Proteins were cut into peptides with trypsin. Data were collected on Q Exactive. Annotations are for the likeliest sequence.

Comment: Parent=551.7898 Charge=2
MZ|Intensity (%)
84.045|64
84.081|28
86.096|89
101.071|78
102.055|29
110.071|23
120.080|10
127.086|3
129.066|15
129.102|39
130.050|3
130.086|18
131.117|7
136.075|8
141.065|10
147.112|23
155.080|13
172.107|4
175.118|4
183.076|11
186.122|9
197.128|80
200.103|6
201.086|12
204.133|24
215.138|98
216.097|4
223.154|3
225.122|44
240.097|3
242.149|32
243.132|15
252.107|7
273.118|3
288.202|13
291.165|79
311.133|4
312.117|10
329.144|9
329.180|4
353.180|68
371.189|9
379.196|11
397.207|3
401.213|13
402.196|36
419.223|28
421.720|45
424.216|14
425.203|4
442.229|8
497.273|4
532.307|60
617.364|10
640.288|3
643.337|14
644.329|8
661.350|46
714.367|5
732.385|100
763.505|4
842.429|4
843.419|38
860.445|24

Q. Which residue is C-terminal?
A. Lysine (K)

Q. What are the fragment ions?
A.
147.112 → y1
204.133 → y2
291.165 → y3
419.223 → y4
532.307 → y5
661.350 → y6
732.385 → y7
860.445 → y8
243.132 → b2
371.189 → b3
442.229 → b4
129.102 → y1-H2O
130.086 → y1-NH3
186.122 → y2-H2O
401.213 → y4-H2O
402.196 → y4-NH3
643.337 → y6-H2O
842.429 → y8-H2O
843.419 → y8-NH3
421.720 → y8-H2O^2+
225.122 → b2-H2O
353.180 → b3-H2O
424.216 → b4-H2O
425.203 → b4-NH3
102.055 → a1
215.138 → a2
172.107 → internal-QA-CO
183.076 → internal-AE-H2O
200.103 → internal-QA
201.086 → internal-AE
216.097 → internal-QS
242.149 → internal-LQ
273.118 → internal-QSG
311.133 → internal-QAE-H2O
329.144 → internal-QAE
329.180 → internal-LQS
84.045 → imm E-H2O
84.081 → imm K-NH3
86.096 → imm L/I
101.071 → imm Q

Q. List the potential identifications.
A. ELQAELQSGK (confidence 0.99)

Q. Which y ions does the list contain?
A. y1, y2, y3, y4, y5, y6, y7 and y8.